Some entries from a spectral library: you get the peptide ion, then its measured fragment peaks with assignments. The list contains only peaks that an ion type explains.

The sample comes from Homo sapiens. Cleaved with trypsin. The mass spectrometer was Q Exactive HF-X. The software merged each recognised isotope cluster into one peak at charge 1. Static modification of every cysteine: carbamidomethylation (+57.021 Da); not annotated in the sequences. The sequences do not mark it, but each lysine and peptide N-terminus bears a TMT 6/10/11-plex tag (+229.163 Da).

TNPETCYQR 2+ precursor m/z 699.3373
BEGIN PEAKS
> 101.07 [3] (immonium Q)
> 112.09 [4] (immonium R-NH3)
> 133.04 [8] (immonium C(cam))
> 136.08 [12] (immonium Y)
> 158.09 [4] (y_1-NH3)
> 175.12 [23] (y_1)
> 230.17 [25] (intact tag)
> 286.15 [5] (y_2-NH3)
> 303.18 [2] (y_2)
> 303.22 [6] (a_1)
> 328.15 [1] (int. PET)
> 331.22 [13] (b_1)
> 417.27 [6] (a_2)
> 427.25 [1] (b_2-H2O)
> 445.26 [19] (b_2)
> 449.21 [2] (y_3-NH3)
> 466.24 [3] (y_3)
> 488.18 [1] (int. PETC)
> 542.31 [1] (b_3)
> 626.27 [2] (y_4)
> 643.36 [3] (a_4)
> 671.36 [10] (b_4)
> 727.32 [11] (y_5)
> 744.41 [2] (a_5)
> 754.40 [2] (b_5-H2O)
> 772.40 [8] (b_5)
> 856.36 [2] (y_6)
> 904.44 [4] (a_6)
> 914.43 [1] (b_6-H2O)
> 932.44 [8] (b_6)
> 936.39 [3] (y_7-NH3)
> 953.42 [21] (y_7)
> 1050.43 [4] (y_8-NH3)
> 1067.45 [9] (y_8)
> 1095.50 [3] (b_7)
> 1397.67 [100] (parent)
END PEAKS
How sure: 0.99

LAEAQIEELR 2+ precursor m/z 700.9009
BEGIN PEAKS
> 101.07 [4] (immonium Q)
> 102.05 [5] (immonium E)
> 112.09 [6] (immonium R-NH3)
> 157.11 [3] (y_1-H2O)
> 158.09 [13] (y_1-NH3)
> 175.12 [75] (y_1)
> 230.17 [74] (intact tag)
> 271.18 [7] (y_2-NH3)
> 288.20 [37] (y_2)
> 315.26 [13] (a_1)
> 343.25 [17] (b_1)
> 386.30 [3] (a_2)
> 414.29 [12] (b_2)
> 417.25 [9] (y_3)
> 515.34 [3] (a_3)
> 543.33 [17] (b_3)
> 614.37 [11] (b_4)
> 714.43 [4] (a_5)
> 742.43 [27] (b_5)
> 858.47 [11] (y_7)
> 984.56 [10] (b_7)
> 987.51 [5] (y_8)
> 1058.55 [18] (y_9)
> 1085.60 [2] (a_8)
> 1113.60 [9] (b_8)
> 1400.79 [100] (parent)
END PEAKS
How sure: 0.99

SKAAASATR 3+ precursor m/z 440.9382
BEGIN PEAKS
> 112.09 [16] (immonium R-NH3)
> 157.11 [6] (y_1-H2O)
> 158.09 [26] (y_1-NH3)
> 175.12 [100] (y_1)
> 230.17 [71] (intact tag)
> 259.14 [16] (y_2-NH3)
> 317.20 [7] (b_1)
> 337.73 [6] (b_2++)
> 444.29 [13] (b_5++)
> 478.80 [8] (b_6-H2O++)
> 646.47 [12] (a_2)
> 647.35 [7] (y_7)
> 745.50 [16] (b_3)
> 816.54 [27] (b_4)
> 974.60 [87] (b_6)
> 1004.61 [8] (y_8)
END PEAKS
How sure: 0.99

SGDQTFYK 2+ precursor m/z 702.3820
BEGIN PEAKS
> 101.07 [1] (immonium Q)
> 120.08 [4] (immonium F)
> 136.08 [4] (immonium Y)
> 230.17 [63] (intact tag)
> 289.21 [5] (a_1)
> 317.20 [5] (b_1)
> 374.22 [2] (b_2)
> 376.28 [23] (y_1)
> 471.24 [1] (b_3-H2O)
> 489.25 [27] (b_3)
> 539.34 [9] (y_2)
> 617.31 [6] (b_4)
> 686.40 [6] (y_3)
> 690.36 [4] (a_5)
> 693.37 [2] (parent-H2O++)
> 718.36 [8] (b_5)
> 787.45 [5] (y_4)
> 837.43 [3] (a_6)
> 865.43 [7] (b_6)
> 898.48 [3] (y_5-NH3)
> 915.51 [6] (y_5)
> 1000.49 [2] (a_7)
> 1028.49 [5] (b_7)
> 1087.56 [2] (y_7)
> 1403.75 [100] (parent)
END PEAKS
How sure: 0.99

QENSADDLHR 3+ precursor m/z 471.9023
BEGIN PEAKS
> 102.05 [27] (immonium E)
> 110.07 [88] (immonium H)
> 112.09 [13] (immonium R-NH3)
> 141.07 [5] (int. SA-H2O)
> 156.59 [6] (y_2++)
> 157.11 [9] (y_1-H2O)
> 158.09 [17] (y_1-NH3)
> 159.08 [5] (int. SA)
> 175.12 [100] (y_1)
> 187.07 [3] (int. AD)
> 213.13 [10] (y_3++)
> 230.17 [44] (intact tag)
> 231.06 [2] (int. DD)
> 270.65 [6] (y_4++)
> 295.15 [9] (y_2-NH3)
> 312.18 [41] (y_2)
> 328.16 [12] (y_5++)
> 330.23 [13] (a_1)
> 358.23 [73] (b_1)
> 408.24 [4] (y_3-NH3)
> 425.26 [54] (y_3)
> 459.28 [10] (a_2)
> 469.26 [3] (b_2-H2O)
> 470.25 [3] (b_2-NH3)
> 487.27 [55] (b_2)
> 523.26 [2] (y_4-NH3)
> 540.29 [44] (y_4)
> 573.32 [7] (a_3)
> 584.29 [2] (b_3-NH3)
> 601.32 [54] (b_3)
> 637.31 [5] (y_5-H2O)
> 655.32 [80] (y_5)
> 660.35 [15] (a_4)
> 670.34 [19] (b_4-H2O)
> 688.35 [38] (b_4)
> 726.35 [21] (y_6)
> 742.36 [4] (b_5-NH3)
> 759.38 [3] (b_5)
> 813.38 [9] (y_7)
> 857.38 [3] (b_6-NH3)
> 971.42 [3] (b_7-H2O)
> 972.41 [2] (b_7-NH3)
> 989.44 [4] (b_7)
END PEAKS
How sure: 0.99

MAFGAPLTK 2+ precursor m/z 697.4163
BEGIN PEAKS
> 104.05 [5] (immonium M)
> 120.08 [12] (immonium F)
> 230.17 [100] (intact tag)
> 333.22 [9] (a_1)
> 361.21 [16] (b_1)
> 376.28 [15] (y_1)
> 404.25 [5] (a_2)
> 432.25 [13] (b_2)
> 477.32 [8] (y_2)
> 551.32 [4] (a_3)
> 579.32 [7] (b_3)
> 636.34 [12] (b_4)
> 679.38 [7] (a_5)
> 687.46 [23] (y_4)
> 707.38 [13] (b_5)
> 758.50 [3] (y_5)
> 815.52 [5] (y_6)
> 962.59 [5] (y_7)
> 1033.62 [4] (y_8)
> 1393.82 [19] (parent)
END PEAKS
How sure: 0.99